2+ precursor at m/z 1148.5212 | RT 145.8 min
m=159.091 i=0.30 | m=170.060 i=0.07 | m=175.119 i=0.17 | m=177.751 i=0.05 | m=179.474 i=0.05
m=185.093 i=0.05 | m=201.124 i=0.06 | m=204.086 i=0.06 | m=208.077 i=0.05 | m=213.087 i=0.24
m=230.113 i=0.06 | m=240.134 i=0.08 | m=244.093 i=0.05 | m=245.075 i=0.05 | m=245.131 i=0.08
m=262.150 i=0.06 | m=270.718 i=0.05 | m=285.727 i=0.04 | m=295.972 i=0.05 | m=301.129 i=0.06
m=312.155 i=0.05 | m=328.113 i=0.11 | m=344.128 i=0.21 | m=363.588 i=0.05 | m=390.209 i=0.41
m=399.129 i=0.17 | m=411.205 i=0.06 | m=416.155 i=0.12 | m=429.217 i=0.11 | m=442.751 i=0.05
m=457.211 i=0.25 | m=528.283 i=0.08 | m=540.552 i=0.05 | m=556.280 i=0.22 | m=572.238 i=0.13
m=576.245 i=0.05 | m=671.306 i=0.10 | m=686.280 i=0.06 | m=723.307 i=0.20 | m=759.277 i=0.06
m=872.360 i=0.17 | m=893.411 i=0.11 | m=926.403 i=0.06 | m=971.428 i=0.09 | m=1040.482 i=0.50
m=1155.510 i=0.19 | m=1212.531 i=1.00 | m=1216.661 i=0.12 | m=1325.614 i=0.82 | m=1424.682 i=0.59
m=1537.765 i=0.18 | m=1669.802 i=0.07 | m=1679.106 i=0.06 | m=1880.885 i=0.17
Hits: {"WNDPDMLVIGDFGLSMDQSR": 0.99}
Explained intensity: 79%
Cleavages seen: 13 of 19
Source protein: Alpha-galactosidase (LOC127367896, A0A8C4EKG7)
Protein positions: 250-269
Order taken from the database: W1-N2, P4-M6, G13-L14, S15-D17
Explained peaks: 159.091 is imm(W), 175.119 is y1, 185.093 is int DP-CO, 201.124 is int LS, 213.087 is int DP, 244.093 is int DQ, 245.131 is int ML, 262.150 is y2, 301.129 is b2, 328.113 is int DPD, 344.128 is int PDM, 390.209 is y3, 399.129 is b3-NH3, 416.155 is b3, 457.211 is int PDML, 556.280 is int PDMLV, 723.307 is y6, 759.277 is b6, 872.360 is b7, 893.411 is y8, 971.428 is b8, 1040.482 is y9, 1155.510 is y10, 1212.531 is y11, 1325.614 is y12, 1424.682 is y13, 1537.765 is y14, 1880.885 is y17

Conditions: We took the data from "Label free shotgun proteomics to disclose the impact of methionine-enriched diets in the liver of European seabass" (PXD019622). Species: Dicentrarchus labrax. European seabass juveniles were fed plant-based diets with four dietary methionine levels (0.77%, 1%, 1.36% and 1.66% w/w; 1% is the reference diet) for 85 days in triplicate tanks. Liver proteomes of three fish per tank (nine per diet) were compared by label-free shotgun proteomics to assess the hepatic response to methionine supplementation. The sample: material: liver; time: 85 days of feeding. Digest: trypsin. Data were collected on Q Exactive.